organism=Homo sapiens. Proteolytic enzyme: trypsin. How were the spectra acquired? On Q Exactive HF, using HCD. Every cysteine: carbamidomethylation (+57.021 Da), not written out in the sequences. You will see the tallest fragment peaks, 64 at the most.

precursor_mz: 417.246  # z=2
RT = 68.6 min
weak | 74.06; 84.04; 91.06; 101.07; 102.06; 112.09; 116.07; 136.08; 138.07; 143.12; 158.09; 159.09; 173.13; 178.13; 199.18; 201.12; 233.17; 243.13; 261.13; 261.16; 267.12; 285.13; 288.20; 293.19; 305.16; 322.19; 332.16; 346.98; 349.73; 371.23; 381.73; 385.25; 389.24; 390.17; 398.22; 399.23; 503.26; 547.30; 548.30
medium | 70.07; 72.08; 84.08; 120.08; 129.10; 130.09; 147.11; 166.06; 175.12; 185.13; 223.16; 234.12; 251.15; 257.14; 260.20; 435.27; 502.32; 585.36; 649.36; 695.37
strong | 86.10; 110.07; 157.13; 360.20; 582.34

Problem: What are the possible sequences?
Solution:
1) ALM(+15.99)LELK, 99%

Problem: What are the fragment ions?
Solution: y1 at 147.11, y2 at 260.20, y3 at 389.24, y4 at 502.32, y5 at 649.36, y6 2+ at 381.73, b2 at 185.13, b3 at 332.16, y1-H2O at 129.10, y1-NH3 at 130.09, y3-H2O at 371.23, y5-CH4SO at 585.36, y6-CH4SO 2+ at 349.73, a2 at 157.13, p-CH4SO 2+ at 385.25, int(M(+15.99)LE) at 390.17, imm. E-H2O at 84.04, imm. K-NH3 at 84.08, imm. L/I at 86.10, imm. E at 102.06

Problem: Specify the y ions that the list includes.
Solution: y1, y2, y3, y4, y5 and y6.